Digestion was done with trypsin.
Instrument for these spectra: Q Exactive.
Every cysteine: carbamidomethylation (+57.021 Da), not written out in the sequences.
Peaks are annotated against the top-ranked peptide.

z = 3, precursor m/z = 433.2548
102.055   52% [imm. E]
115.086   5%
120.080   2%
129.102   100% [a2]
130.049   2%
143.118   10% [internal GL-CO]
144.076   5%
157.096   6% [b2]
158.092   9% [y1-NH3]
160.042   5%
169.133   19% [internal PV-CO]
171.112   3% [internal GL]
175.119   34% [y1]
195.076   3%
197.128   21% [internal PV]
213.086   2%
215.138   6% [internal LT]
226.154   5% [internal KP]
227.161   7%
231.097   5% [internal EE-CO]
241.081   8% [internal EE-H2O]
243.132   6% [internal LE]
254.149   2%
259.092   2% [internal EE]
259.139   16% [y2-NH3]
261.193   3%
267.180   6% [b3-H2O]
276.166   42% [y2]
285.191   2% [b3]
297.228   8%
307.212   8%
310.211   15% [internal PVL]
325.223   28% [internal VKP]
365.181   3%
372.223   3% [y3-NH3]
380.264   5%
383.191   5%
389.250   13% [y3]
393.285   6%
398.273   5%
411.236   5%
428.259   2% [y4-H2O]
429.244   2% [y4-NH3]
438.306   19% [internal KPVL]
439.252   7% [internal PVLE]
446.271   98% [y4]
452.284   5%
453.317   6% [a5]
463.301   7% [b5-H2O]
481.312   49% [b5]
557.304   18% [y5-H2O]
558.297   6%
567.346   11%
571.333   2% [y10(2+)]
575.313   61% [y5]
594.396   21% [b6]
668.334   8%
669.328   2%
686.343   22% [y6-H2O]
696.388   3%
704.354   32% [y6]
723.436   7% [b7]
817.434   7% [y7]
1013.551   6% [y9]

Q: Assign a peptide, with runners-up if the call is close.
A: GVKPVLEEGLTR
Posterior probability: 0.99